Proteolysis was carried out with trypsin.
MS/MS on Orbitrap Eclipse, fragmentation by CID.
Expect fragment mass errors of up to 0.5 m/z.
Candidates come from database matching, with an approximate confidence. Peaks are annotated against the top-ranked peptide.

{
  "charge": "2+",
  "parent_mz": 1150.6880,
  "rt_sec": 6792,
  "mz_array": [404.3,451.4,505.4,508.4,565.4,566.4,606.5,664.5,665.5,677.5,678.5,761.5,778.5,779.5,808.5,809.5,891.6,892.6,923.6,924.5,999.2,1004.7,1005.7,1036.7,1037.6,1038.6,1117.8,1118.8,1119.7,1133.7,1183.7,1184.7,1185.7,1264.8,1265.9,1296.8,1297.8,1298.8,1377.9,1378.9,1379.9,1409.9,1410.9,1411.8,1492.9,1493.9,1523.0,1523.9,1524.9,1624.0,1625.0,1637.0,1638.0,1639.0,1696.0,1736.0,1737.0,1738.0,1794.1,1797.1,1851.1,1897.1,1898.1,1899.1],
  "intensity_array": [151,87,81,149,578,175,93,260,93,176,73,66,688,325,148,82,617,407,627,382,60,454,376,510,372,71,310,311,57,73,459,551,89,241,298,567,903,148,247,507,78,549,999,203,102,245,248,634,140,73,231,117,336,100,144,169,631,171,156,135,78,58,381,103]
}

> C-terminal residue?
K, that is, lysine.

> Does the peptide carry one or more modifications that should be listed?
Yes, it carries a TMTpro tag on the N-terminus and a TMTpro tag on K16.

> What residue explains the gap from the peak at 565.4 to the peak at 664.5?
The observed gap, 99.1, agrees with the residue mass of valine (V), 99.1.

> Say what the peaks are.
451.4: y1 +K(tmtpro) | 508.4: y2 +G | 565.4: y3 +G | 664.5: y4 +V | 778.5: y5 +N | 891.6: y6 +L | 1004.7: y7 +L | 1117.8: y8 +L | 1264.8: y9 +F | 1377.9: y10 +L | 1492.9: y11 +D | 1624.0: y12 +M | 1897.1: y15 +TTA | 404.3: b1 +(tmtpro)-V | 505.4: b2 +T | 606.5: b3 +T | 677.5: b4 +A | 808.5: b5 +M | 923.6: b6 +D | 1036.7: b7 +L | 1183.7: b8 +F | 1296.8: b9 +L | 1409.9: b10 +L | 1523.0: b11 +L | 1637.0: b12 +N | 1736.0: b13 +V | 761.5: y5-NH3 | 566.4: y3+i | 665.5: y4+i | 678.5: b4+i | 779.5: y5+i | 809.5: b5+i | 892.6: y6+i | 924.5: b6+i | 1037.6: b7+i

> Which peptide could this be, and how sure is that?
(tmtpro)-VTTAMDLFLLLNVGGK(tmtpro) 0.90

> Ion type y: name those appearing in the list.
y1, y2, y3, y4, y5, y6, y7, y8, y9, y10, y11, y12 and y15.